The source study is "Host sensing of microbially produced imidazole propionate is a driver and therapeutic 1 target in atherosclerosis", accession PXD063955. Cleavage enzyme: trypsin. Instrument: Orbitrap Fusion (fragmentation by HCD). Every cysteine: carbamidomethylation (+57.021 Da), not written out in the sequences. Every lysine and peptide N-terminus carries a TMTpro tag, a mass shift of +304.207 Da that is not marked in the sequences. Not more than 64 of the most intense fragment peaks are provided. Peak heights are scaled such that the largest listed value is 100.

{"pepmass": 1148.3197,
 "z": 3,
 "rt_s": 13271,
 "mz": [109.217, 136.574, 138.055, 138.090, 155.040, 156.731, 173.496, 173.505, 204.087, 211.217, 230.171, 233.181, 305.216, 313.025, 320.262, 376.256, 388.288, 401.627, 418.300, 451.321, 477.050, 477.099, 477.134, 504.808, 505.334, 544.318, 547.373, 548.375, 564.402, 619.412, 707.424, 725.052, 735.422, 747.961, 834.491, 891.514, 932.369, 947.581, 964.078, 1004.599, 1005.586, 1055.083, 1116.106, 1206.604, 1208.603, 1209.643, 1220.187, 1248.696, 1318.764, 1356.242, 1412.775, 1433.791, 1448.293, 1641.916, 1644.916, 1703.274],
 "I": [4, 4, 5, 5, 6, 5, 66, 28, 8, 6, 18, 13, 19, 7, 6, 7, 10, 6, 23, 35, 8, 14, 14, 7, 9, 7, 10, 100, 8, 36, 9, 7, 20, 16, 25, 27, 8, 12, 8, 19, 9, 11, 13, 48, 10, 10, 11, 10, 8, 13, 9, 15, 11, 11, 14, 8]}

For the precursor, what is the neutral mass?
3441.937 Da, which is the difference m/z − 1.00728 multiplied by 3.

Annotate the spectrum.
451.321 y1 | 548.375 y2 | 619.412 y3 | 947.581 y6 | 747.961 y8++ | 1005.586 y13++ | 1220.187 y17++ | 418.300 b1 | 505.334 b2 | 735.422 b4 | 834.491 b5 | 891.514 b6 | 1004.599 b7 | 1318.764 b10 | 1433.791 b11 | 1248.696 b18++ | 1356.242 b20++ | 1412.775 b21++ | 1448.293 b22++ | 707.424 a4 | 305.216 cleaved tag

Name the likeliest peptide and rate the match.
1) ISTEVGITNVDLSTVDKDQSIAPK (prob. 0.99)

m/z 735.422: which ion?
m/z 735.422 is identified as b4, representing the first 4 residues (ISTE), charge 1+.